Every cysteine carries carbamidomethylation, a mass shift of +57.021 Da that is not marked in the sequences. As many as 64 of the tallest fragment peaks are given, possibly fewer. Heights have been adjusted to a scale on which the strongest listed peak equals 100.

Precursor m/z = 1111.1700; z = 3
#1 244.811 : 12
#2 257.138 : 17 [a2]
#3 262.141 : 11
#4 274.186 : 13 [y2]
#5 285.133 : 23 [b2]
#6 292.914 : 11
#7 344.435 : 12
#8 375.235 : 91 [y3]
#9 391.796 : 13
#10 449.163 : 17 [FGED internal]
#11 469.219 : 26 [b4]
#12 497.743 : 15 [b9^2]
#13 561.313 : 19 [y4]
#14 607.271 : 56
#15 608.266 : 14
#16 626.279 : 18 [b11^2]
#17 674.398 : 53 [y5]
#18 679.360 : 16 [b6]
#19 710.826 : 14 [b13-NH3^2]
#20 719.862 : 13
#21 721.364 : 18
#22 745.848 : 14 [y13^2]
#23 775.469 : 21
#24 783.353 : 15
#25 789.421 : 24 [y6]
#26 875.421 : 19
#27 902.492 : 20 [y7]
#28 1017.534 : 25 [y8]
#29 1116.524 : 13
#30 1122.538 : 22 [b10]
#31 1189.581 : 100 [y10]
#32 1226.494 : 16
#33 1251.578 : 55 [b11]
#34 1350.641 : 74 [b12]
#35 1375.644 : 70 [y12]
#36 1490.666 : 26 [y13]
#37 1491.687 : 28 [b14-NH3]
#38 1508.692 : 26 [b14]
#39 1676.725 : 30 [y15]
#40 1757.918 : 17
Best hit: HFPSPLSNNQEVSAFGEDGEGDDLDLWTVR
Match confidence: firm
Lower-ranked matches: n/a
Elemental formula: C145H211N39O52; Calculated mass: 3330.5065 Da; Cleavages seen: 19 of 29; Protein match: Stromal cell-derived factor 2-like protein 1 (SDF2L1, Q9HCN8); Residues: 119-148; Taxon: Homo sapiens

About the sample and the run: The material is from Homo sapiens. Recorded for this sample: material: cultured cells; medium: RPMI 1640 with 10% fetal calf serum. Ion dissociation was performed by HCD.